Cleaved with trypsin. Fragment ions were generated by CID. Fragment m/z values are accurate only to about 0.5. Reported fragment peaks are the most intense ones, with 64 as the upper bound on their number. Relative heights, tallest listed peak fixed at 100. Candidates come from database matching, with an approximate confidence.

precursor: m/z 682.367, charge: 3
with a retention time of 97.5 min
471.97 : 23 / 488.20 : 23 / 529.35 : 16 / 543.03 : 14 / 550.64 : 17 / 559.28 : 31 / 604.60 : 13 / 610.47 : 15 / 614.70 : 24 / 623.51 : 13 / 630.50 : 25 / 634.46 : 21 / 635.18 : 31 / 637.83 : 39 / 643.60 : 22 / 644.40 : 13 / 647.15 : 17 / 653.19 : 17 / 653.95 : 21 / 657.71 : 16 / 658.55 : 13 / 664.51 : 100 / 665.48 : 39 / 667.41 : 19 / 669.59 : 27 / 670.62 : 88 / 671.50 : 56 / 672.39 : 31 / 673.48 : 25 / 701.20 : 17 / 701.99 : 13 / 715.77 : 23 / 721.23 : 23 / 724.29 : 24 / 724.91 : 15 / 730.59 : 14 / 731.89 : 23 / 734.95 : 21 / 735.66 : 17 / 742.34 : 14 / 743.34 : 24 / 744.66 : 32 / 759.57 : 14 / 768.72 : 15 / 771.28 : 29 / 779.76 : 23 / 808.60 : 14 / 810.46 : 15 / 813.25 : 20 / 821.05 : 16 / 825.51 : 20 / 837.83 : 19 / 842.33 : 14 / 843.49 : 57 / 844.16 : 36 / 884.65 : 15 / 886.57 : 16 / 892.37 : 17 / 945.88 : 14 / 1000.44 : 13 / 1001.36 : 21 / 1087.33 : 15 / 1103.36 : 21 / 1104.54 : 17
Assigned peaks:
488.20 → y(4)
559.28 → y(5)
886.57 → y(8)
1000.44 → y(9)
837.83 → y(15)^2
742.34 → b(6)
843.49 → b(7)
637.83 → b(11)^2
892.37 → b(16)^2
Candidate peptides:
1. IEKELETVCNDVLALLDK 0.99
PTMs: none | Elemental formula: C89H153N21O31S | Explained intensity: 15% | Bond coverage: 9 of 17 | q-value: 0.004 | Observed mass: 2044.079 Da